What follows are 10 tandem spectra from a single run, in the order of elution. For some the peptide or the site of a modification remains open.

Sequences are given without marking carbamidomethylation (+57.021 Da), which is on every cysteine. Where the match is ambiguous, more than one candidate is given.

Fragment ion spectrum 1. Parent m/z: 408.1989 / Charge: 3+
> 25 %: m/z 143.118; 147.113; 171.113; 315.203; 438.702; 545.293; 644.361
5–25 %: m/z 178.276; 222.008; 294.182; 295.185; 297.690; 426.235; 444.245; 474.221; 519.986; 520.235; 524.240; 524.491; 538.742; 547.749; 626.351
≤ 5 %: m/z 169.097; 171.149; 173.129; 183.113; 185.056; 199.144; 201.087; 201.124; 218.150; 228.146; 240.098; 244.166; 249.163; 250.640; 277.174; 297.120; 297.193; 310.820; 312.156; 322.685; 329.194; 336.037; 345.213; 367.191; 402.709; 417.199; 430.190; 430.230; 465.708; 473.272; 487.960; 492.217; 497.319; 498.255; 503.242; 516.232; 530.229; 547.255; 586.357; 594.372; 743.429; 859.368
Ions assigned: no ion series assigned
Plausible peptides: unidentified

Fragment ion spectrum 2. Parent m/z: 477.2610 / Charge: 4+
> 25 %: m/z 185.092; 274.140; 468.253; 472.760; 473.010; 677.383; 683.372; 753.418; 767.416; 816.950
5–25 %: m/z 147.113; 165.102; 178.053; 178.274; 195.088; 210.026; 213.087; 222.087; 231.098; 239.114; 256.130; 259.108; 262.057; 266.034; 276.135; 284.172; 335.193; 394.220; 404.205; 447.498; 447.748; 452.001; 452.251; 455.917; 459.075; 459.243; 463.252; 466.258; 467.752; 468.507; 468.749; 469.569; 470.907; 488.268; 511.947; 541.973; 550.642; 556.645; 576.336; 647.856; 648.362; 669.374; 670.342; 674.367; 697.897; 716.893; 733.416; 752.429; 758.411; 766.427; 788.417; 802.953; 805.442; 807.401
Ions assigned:
| m/z | ion |
|---|---|
| 274.140 | y3 +ATT[-18.0106] |
| 556.645 | y16^3 |
| 452.001 | y17^4 +H |
| 239.114 | b2 +TH |
| 647.856 | b11^2 |
| 683.372 | b12^2 +A |
| 455.917 | b12^3 |
| 488.268 | b13^3 +P |
| 767.416 | b14^2 +A |
| 511.947 | b14^3 |
| 816.950 | b15^2 +V |
| 185.092 | y2-H2O |
| 256.130 | y3-H2O |
| 674.367 | b12-H2O^2 |
| 758.411 | b14-H2O^2 |
| 472.760 | parent-H2O^4 |
| 473.010 | parent-NH3^4 |
| 452.251 | y17^4 iso1 |
Plausible peptides:
#1 THTRVSVQRTQAPAVATT[-18.0106] - less likely, 20%
#2 THTRVSVQRTQAPAVAT[-18.0106]T - less likely, 20%
#3 none of these - about even, 60%

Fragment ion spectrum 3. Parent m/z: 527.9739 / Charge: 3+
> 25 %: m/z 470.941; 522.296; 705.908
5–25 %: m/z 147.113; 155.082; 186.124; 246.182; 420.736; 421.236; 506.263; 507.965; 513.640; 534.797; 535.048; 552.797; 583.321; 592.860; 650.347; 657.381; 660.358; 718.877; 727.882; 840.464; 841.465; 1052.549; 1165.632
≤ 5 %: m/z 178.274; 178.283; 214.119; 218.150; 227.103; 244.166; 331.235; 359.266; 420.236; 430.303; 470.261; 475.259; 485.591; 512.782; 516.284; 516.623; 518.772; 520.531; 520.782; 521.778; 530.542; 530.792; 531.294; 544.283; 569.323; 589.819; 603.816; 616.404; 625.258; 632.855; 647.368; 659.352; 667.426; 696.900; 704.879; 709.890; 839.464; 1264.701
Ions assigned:
| m/z | ion |
|---|---|
| 147.113 | y1 +K |
| 246.182 | y2 +V |
| 359.266 | y3 +L |
| 616.404 | y6 +SGI |
| 592.860 | y11^2 |
| 657.381 | y12^2 +E |
| 705.908 | y13^2 +P |
| 470.941 | y13^3 |
| 696.900 | y13-H2O^2 |
| 603.816 | b11-NH3^2 |
| 660.358 | b12-NH3^2 |
| 709.890 | b13-NH3^2 |
| 522.296 | parent-NH3^3 |
| 227.103 | int PE |
Plausible peptides:
#1 [+43.0058]-KPEQGQRVSGILVK - highly likely, 90%

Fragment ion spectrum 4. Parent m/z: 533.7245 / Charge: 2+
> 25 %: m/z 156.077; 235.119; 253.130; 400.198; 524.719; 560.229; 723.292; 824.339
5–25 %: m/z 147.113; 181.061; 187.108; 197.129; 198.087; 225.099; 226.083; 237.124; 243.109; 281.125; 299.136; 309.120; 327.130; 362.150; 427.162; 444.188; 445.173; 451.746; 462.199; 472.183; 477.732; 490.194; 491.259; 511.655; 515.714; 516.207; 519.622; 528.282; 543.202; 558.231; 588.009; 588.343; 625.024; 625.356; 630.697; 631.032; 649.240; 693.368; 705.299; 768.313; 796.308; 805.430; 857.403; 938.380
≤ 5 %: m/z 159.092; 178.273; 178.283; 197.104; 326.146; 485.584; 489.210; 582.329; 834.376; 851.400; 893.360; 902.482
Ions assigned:
| m/z | ion |
|---|---|
| 156.077 | y1 +H |
| 253.130 | y2 +P |
| 400.198 | y3 +F |
| 560.229 | y4 +C |
| 723.292 | y5 +Y |
| 362.150 | y5^2 |
| 824.339 | y6 +T |
| 938.380 | y7 +N |
| 243.109 | b2 +QN |
| 235.119 | y2-H2O |
| 225.099 | b2-H2O |
| 226.083 | b2-NH3 |
| 326.146 | b3-H2O |
| 327.130 | b3-NH3 |
| 489.210 | b4-H2O |
| 490.194 | b4-NH3 |
| 649.240 | b5-H2O |
| 796.308 | b6-H2O |
| 893.360 | b7-H2O |
| 524.719 | parent-H2O^2 |
Plausible peptides:
#1 QNTYCFPH - almost certain, 99%

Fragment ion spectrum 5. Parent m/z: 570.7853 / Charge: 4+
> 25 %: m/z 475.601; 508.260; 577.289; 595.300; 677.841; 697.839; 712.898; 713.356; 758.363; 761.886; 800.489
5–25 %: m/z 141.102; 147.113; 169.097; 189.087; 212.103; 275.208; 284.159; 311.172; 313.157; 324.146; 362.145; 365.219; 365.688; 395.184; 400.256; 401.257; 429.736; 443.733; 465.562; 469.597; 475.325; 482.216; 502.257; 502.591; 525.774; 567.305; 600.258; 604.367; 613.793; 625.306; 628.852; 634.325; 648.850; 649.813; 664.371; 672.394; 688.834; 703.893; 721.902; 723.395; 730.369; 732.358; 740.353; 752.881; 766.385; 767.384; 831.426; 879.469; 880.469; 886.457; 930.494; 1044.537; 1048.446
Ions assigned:
| m/z | ion |
|---|---|
| 147.113 | y1 +K |
| 275.208 | y2 +K |
| 475.325 | y4 +SL |
| 604.367 | y5 +E |
| 800.489 | y7 +PV |
| 634.325 | y11^2 |
| 677.841 | y12^2 +S |
| 713.356 | y13^2 +A |
| 761.886 | y14^2 +P |
| 508.260 | y14^3 |
| 324.146 | b2 +WH |
| 395.184 | b3 +A |
| 482.216 | b4 +S |
| 595.300 | b5 +L |
| 758.363 | b6 +Y |
| 628.852 | y12-H3PO4^2 |
| 664.371 | y13-H3PO4^2 |
| 712.898 | y14-H3PO4^2 |
| 752.881 | y14-H2O^2 |
| 189.087 | b3-H2O^2 |
| 577.289 | b5-H2O |
| 740.353 | b6-H2O |
| 567.305 | a5 |
| 730.369 | a6 |
| 141.102 | int PA-CO |
| 169.097 | int PA |
Plausible peptides:
#1 WHASLYPASGRSS[+79.9663]PVESLKK - more likely than not, 80%
#2 WHASLYPASGRS[+79.9663]SPVESLKK - less likely, 20%

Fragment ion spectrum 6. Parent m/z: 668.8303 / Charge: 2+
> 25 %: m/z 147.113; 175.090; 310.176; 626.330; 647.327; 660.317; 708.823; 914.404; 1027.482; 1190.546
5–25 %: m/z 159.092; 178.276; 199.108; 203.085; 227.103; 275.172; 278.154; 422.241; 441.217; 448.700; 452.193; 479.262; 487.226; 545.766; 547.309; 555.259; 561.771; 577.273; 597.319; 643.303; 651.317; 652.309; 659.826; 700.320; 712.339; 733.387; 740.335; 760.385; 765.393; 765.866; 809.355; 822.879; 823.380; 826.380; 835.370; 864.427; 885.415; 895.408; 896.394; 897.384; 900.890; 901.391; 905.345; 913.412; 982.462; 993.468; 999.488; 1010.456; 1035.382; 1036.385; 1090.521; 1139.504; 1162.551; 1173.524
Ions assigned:
| m/z | ion |
|---|---|
| 147.113 | y1 +K |
| 310.176 | y2 +Y |
| 597.319 | y5 +SSL |
| 760.385 | y6 +Y |
| 577.273 | b4 |
| 740.335 | b5 +Y |
| 914.404 | b7 +SS |
| 1027.482 | b8 +L |
| 1190.546 | b9 +Y |
| 487.226 | y8-NH3^2 |
| 809.355 | b6-H2O |
| 896.394 | b7-H2O |
| 448.700 | b7-H2O^2 |
| 1010.456 | b8-NH3 |
| 1173.524 | b9-NH3 |
| 712.339 | a5 |
| 999.488 | a8 |
| 1162.551 | a9 |
| 659.826 | parent-H2O^2 |
| 660.317 | parent-NH3^2 |
Plausible peptides:
#1 [+43.0058]-RFTEYSSLYK - about even, 55%
#2 none of these - about even, 45%

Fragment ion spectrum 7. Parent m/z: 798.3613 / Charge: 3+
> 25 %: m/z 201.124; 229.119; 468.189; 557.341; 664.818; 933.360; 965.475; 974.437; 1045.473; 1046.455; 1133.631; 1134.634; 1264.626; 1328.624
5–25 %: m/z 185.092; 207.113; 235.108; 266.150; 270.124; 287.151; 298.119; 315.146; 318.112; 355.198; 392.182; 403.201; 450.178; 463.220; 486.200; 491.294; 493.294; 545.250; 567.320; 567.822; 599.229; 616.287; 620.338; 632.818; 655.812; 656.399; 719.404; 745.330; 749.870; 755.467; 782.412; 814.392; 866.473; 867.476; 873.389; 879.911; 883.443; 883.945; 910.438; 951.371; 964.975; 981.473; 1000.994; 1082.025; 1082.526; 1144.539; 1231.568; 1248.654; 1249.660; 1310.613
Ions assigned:
| m/z | ion |
|---|---|
| 545.250 | y4 |
| 616.287 | y5 +A |
| 745.330 | y6 +E |
| 873.389 | y7 +Q |
| 974.437 | y8 +T |
| 1045.473 | y9 +A |
| 1144.539 | y10 +V |
| 1231.568 | y11 +S |
| 1328.624 | y12 +P |
| 664.818 | y12^2 |
| 749.870 | y14^2 +GL |
| 814.392 | y15^2 +E |
| 879.911 | y16^2 +M |
| 315.146 | b2 +QW |
| 951.371 | b8 |
| 910.438 | y8-CH4SO |
| 981.473 | y9-CH4SO |
| 1264.626 | y12-CH4SO |
| 1310.613 | y12-H2O |
| 632.818 | y12-CH4SO^2 |
| 655.812 | y12-H2O^2 |
| 298.119 | b2-NH3 |
| 486.200 | b4-NH3 |
| 933.360 | b8-H2O |
| 287.151 | a2 |
| 318.112 | int MEG |
| 355.198 | int GLPS |
Plausible peptides:
#1 QWTSMMEGLPSVATQEANM[+15.9949]HK selected as M+1 - highly likely, 95%

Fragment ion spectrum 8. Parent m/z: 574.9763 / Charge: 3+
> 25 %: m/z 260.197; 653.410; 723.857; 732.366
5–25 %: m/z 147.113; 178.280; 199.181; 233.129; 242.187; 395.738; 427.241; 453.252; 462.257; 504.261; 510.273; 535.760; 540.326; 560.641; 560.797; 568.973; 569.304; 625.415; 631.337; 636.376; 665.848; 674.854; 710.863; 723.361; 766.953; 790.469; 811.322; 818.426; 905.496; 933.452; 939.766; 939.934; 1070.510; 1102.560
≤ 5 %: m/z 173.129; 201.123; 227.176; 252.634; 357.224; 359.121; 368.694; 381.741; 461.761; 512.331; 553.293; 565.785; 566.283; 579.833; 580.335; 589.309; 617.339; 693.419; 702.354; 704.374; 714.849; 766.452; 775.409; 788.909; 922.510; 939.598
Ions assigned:
| m/z | ion |
|---|---|
| 147.113 | y1 +K |
| 260.197 | y2 +L |
| 462.257 | y4 +SD |
| 818.426 | y7 +NEL |
| 933.452 | y8 +D |
| 1070.510 | y9 +H |
| 535.760 | y9^2 |
| 427.241 | b3 +[+43.0058]-LRN |
| 540.326 | b4 +L |
| 653.410 | b5 +L |
| 790.469 | b6 +H |
| 395.738 | b6^2 |
| 905.496 | b7 +D |
| 453.252 | b7^2 |
| 510.273 | b8^2 +N |
| 631.337 | b10^2 +EL |
| 674.854 | b11^2 +S |
| 732.366 | b12^2 +D |
| 788.909 | b13^2 +L |
| 242.187 | y2-H2O |
| 775.409 | y13-NH3^2 |
| 565.785 | b9-H2O^2 |
| 566.283 | b9-NH3^2 |
| 665.848 | b11-H2O^2 |
| 723.361 | b12-H2O^2 |
| 723.857 | b12-NH3^2 |
| 512.331 | a4 |
| 625.415 | a5 |
| 568.973 | parent-H2O^3 |
| 569.304 | parent-NH3^3 |
| 173.129 | int LS-CO |
| 199.181 | int LL-CO |
| 201.123 | int LS |
| 227.176 | int LL |
| 359.121 | int DNE |
Plausible peptides:
#1 [+43.0058]-LRNLLHDNELSDLK - more likely than not, 80%
#2 none of these - less likely, 20%

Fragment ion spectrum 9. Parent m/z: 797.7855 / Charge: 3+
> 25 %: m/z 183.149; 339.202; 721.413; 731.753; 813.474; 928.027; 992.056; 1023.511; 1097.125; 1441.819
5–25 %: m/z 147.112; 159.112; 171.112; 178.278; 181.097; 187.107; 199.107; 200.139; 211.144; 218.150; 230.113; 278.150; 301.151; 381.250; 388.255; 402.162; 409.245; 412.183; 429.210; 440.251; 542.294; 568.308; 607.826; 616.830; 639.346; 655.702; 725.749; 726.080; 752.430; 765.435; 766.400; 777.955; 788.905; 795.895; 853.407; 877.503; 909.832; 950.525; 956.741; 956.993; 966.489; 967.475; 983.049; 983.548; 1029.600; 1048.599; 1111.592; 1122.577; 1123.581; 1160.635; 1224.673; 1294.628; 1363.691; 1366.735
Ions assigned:
| m/z | ion |
|---|---|
| 147.112 | y1 +K |
| 218.150 | y2 +A |
| 388.255 | y4 +GI |
| 1029.600 | y10 |
| 1160.635 | y11 +M |
| 1441.819 | y14 +PAI |
| 721.413 | y14^2 |
| 777.955 | y15^2 +I |
| 813.474 | y16^2 +A |
| 877.503 | y17^2 +Q |
| 928.027 | y18^2 +T |
| 992.056 | y19^2 +Q |
| 1048.599 | y20^2 +I |
| 1097.125 | y21^2 +P |
| 731.753 | y21^3 |
| 765.435 | y22^3 +T |
| 199.107 | b2 +PT |
| 409.245 | b4 +PI |
| 950.525 | b9 |
| 200.139 | y2-H2O |
| 983.049 | y19-H2O^2 |
| 983.548 | y19-NH3^2 |
| 181.097 | b2-H2O |
| 278.150 | b3-H2O |
| 171.112 | a2 |
| 381.250 | a4 |
| 183.149 | int PI-CO |
| 211.144 | int PI |
| 230.113 | int QT |
| 301.151 | int TQA |
| 339.202 | int PIQ |
| 429.210 | int QTQA |
| 440.251 | int TPIQ |
| 568.308 | int PIQTQ |
| 639.346 | int PIQTQA |
Plausible peptides:
#1 PTPIQTQAIPAIMSGRDLIGIAK - almost certain, 99%

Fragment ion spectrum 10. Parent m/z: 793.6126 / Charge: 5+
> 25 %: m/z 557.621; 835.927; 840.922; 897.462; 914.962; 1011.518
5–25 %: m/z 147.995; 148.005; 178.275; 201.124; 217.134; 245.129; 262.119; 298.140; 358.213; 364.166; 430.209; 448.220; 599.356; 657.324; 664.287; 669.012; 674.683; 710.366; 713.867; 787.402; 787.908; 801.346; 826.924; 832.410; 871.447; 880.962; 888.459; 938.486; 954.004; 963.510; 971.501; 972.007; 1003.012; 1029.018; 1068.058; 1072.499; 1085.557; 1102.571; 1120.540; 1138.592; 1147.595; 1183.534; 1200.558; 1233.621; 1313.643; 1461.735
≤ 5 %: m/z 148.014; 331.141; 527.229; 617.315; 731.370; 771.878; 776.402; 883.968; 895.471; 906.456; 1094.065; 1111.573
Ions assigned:
| m/z | ion |
|---|---|
| 364.166 | y3 +GCK |
| 527.229 | y4 +Y |
| 664.287 | y5 +H |
| 801.346 | y6 +H |
| 1072.499 | y9 +GTI |
| 1200.558 | y10 +Q |
| 1313.643 | y11 +I |
| 657.324 | y11^2 |
| 713.867 | y12^2 +L |
| 787.402 | y13^2 +F |
| 835.927 | y14^2 +P |
| 557.621 | y14^3 |
| 871.447 | y15^2 +A |
| 914.962 | y16^2 +S |
| 971.501 | y17^2 +L |
| 1029.018 | y18^2 +D |
| 1085.557 | y19^2 +L |
| 1102.571 | y29^3 |
| 262.119 | b2 +FN |
| 448.220 | b4 +SV |
| 776.402 | b14^2 |
| 840.922 | b15^2 +E |
| 897.462 | b16^2 +L |
| 954.004 | b17^2 +L |
| 1011.518 | b18^2 +D |
| 674.683 | b18^3 |
| 1068.058 | b19^2 +L |
| 1111.573 | b20^2 +S |
| 1183.534 | y10-NH3 |
| 826.924 | y14-H2O^2 |
| 906.456 | y16-NH3^2 |
| 331.141 | b3-H2O |
| 430.209 | b4-H2O |
| 832.410 | b15-NH3^2 |
| 888.459 | b16-H2O^2 |
| 1003.012 | b18-NH3^2 |
| 1138.592 | b21-NH3^2 |
| 201.124 | int LS |
| 217.134 | int PF-CO |
| 245.129 | int PF |
| 358.213 | int PFL |
| 599.356 | int PFLIQ |
| 787.908 | y13^2 iso1 |
| 972.007 | y17^2 iso1 |
Plausible peptides:
#1 FNSVIPVRSGHEDLELLDLSAPFLIQGTIHHYGCK selected as M+1 - almost certain, 99%

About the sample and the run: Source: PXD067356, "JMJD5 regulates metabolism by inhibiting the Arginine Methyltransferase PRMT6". Organisms in this study: Homo sapiens and Mus musculus. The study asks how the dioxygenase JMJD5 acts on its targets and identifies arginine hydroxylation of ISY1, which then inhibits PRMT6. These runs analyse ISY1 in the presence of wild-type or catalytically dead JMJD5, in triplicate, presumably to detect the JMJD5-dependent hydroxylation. Sample conditions: genotype: JMJD5 wild type. Proteolytic enzyme: trypsin. Instrument: Orbitrap Fusion Lumos, HCD.